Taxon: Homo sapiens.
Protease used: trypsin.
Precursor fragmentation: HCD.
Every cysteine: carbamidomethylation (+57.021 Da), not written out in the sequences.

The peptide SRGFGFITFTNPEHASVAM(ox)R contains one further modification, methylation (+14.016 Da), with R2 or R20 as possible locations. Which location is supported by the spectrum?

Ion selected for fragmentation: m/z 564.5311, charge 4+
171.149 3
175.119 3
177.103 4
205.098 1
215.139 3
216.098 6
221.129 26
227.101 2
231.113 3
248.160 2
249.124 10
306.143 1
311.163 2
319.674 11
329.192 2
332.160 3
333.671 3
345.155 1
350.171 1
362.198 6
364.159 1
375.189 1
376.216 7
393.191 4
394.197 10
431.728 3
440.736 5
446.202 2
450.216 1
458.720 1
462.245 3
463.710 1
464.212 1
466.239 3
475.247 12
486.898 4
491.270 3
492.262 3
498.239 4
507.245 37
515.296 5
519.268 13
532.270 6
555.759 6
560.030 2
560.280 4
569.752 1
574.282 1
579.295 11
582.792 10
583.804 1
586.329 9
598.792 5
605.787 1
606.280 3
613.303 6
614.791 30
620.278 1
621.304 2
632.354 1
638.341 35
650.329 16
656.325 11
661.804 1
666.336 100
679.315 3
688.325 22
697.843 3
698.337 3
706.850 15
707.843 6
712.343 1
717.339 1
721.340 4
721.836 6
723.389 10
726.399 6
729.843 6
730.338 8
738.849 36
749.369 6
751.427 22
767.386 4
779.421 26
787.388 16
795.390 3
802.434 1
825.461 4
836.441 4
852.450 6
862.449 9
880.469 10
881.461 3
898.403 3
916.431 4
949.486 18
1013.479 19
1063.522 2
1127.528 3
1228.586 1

Assigned site R2: SR(me)GFGFITFTNPEHASVAM(ox)R. Looking at y9²⁺ at 507.245, b6 at 666.336 and y13²⁺ at 738.849, the match is with R2, not with R20.

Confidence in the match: near certain, 99%
Peak labels: y1 = 175.119, int. GF-CO = 177.103, int. GF = 205.098, int. IT = 215.139, int. TN = 216.098, int. TF-CO = 221.129, int. PE = 227.101, int. TF-H2O = 231.113, int. TF = 249.124, y3-CH4SO = 329.192, int. TFT-H2O = 332.160, b6²⁺ = 333.671, int. TFT = 350.171, y7-CH4SO²⁺ = 362.198, int. PEH = 364.159, y3 = 393.191, y7²⁺ = 394.197, b8-H2O²⁺ = 431.728, b8²⁺ = 440.736, y8²⁺ = 458.720, b4 = 462.245, int. TFTN = 464.212, y9-CH4SO²⁺ = 475.247, a5 = 491.270, y4 = 492.262, y9-H2O²⁺ = 498.239, y9²⁺ = 507.245, y5-CH4SO = 515.296, b5 = 519.268, y10-NH3²⁺ = 555.759, parent-H2O⁴⁺ = 560.030, parent-NH3⁴⁺ = 560.280, y5 = 579.295, y11-CH4SO²⁺ = 582.792, y6-CH4SO = 586.329, y11-H2O²⁺ = 605.787, y11-NH3²⁺ = 606.280, b11-NH3²⁺ = 613.303, y11²⁺ = 614.791, int. PEHASV = 621.304, a6 = 638.341, y6 = 650.329, y12-CH4SO²⁺ = 656.325, b6 = 666.336, y12-H2O²⁺ = 679.315, y12²⁺ = 688.325, y13-CH4SO²⁺ = 706.850, y7-CH4SO = 723.389, y13-H2O²⁺ = 729.843, y13-NH3²⁺ = 730.338, y13²⁺ = 738.849, a7 = 751.427, b7 = 779.421, y7 = 787.388, y14²⁺ = 795.390, b8-H2O = 862.449, b8 = 880.469, y8 = 916.431, y9-CH4SO = 949.486, y9 = 1013.479, y10-CH4SO = 1063.522, y10 = 1127.528, y11 = 1228.586